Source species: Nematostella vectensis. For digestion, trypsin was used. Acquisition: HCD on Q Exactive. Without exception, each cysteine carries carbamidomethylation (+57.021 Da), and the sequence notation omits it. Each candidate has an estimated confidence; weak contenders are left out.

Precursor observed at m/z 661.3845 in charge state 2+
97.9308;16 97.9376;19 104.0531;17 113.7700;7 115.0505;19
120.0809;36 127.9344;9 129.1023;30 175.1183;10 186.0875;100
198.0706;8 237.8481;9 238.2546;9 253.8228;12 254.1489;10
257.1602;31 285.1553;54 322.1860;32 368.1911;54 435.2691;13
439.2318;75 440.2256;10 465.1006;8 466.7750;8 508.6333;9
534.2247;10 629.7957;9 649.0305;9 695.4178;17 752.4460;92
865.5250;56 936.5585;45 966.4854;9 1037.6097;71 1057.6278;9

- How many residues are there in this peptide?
  Residues: 12.

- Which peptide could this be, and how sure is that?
  (carb)-AAVTALGFILFR
Assignment confidence: 90%

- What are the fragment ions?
  186.0875,b2
752.4460,y6
439.2318,b5-H2O
1037.6097,y9
865.5250,y7
285.1553,b3
368.1911,b4-H2O
936.5585,y8
120.0809,immonium F
322.1860,y2
257.1602,a3
115.0505,b1
695.4178,y5
435.2691,y3
175.1183,y1

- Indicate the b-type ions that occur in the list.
  b1, b2 and b3.

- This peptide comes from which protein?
  26S proteasome non-ATPase regulatory subunit 1 (NEMVEDRAFT_v1g193603, A7SUA4), residues 627 to 638 (other genes whose proteins hold it: 1).